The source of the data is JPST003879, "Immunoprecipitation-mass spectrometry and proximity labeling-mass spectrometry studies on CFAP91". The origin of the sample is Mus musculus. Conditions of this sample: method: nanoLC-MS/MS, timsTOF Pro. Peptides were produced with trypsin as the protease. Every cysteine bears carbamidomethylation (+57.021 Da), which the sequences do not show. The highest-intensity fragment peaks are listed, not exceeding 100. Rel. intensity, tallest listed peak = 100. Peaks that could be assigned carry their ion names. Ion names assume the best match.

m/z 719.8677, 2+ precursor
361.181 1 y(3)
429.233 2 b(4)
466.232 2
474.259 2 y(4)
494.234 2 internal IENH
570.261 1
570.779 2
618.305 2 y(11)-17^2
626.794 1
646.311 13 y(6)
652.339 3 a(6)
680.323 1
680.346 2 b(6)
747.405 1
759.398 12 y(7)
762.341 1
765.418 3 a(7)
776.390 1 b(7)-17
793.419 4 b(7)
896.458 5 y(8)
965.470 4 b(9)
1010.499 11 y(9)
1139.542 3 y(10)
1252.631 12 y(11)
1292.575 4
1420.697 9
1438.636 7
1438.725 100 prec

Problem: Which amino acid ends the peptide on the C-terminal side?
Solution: Arginine, written R.

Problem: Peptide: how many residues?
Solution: Peptide length = 13 residues.

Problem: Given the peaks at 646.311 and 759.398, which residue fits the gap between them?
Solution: The spacing of 113.087 matches leucine or isoleucine (L/I), whose residue mass is 113.084.

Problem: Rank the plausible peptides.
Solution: SVIENHLGDLEGR [firm, 99%]

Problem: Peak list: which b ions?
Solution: b4, b6, b7 and b9.